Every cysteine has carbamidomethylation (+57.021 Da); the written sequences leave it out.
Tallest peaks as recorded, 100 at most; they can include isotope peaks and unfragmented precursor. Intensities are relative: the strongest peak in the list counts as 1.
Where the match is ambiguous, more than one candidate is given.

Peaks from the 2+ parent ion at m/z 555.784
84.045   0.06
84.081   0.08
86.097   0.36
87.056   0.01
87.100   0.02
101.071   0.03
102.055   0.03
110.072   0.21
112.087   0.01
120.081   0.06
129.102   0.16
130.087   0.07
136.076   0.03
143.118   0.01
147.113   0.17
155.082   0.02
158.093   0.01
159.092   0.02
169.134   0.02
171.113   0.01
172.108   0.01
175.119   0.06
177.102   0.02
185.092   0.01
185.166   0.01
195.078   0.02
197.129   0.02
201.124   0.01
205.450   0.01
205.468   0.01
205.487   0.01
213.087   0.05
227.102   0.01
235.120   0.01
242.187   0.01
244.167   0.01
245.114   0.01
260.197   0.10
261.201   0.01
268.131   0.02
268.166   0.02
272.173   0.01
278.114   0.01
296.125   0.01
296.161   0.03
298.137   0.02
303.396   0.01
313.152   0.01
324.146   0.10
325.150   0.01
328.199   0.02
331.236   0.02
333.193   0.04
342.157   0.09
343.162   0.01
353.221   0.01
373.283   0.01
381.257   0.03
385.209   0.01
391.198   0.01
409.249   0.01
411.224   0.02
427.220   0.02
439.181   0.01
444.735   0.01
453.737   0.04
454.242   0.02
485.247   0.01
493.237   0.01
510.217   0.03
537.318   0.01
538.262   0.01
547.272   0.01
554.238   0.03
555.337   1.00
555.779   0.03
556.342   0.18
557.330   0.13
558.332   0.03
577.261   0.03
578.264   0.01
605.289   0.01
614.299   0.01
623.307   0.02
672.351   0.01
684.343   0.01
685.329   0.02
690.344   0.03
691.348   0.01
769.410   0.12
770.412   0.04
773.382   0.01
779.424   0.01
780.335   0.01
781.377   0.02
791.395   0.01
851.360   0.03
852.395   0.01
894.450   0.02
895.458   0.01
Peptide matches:
1. GFHPDPEALK (confidence 99%)
PTMs: none | Bonds covered: 6 of 9 | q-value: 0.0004 | Protein: Protein LIAT1 (LIAT1, Q6ZQX7) | Residues the ladder does not order: G1-F2, D5-E7
Interpreted peaks: 84.045 (E-18 immonium) | 84.081 (K-17 immonium) | 86.097 (L/I immonium) | 87.100 (L/I immonium iso1) | 102.055 (E immonium) | 110.072 (H immonium) | 120.081 (F immonium) | 129.102 (y1-18) | 130.087 (y1-17) | 147.113 (y1) | 177.102 (a2) | 185.092 (int. PD-28) | 213.087 (int. PD) | 227.102 (int. PE) | 235.120 (int. HP) | 242.187 (y2-18) | 260.197 (y2) | 261.201 (y2 iso1) | 298.137 (int. PEA) | 324.146 (b3-18) | 325.150 (b3-18 iso1) | 331.236 (y3) | 342.157 (b3) | 343.162 (b3 iso1) | 385.209 (y7^2+) | 411.224 (int. PEAL) | 439.181 (int. PDPE) | 444.735 (y8-18^2+) | 453.737 (y8^2+) | 454.242 (y8^2+ iso1) | 510.217 (int. PDPEA) | 547.272 (precursor-17^2+) | 555.779 (precursor^2+) | 623.307 (int. PDPEAL) | 672.351 (y6) | 769.410 (y7) | 770.412 (y7 iso1) | 780.335 (b7) | 851.360 (b8)

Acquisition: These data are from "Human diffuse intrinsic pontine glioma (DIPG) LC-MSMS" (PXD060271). This one is from Homo sapiens. Peptides were produced with trypsin as the protease. Spectra from Q Exactive HF, fragmentation method HCD.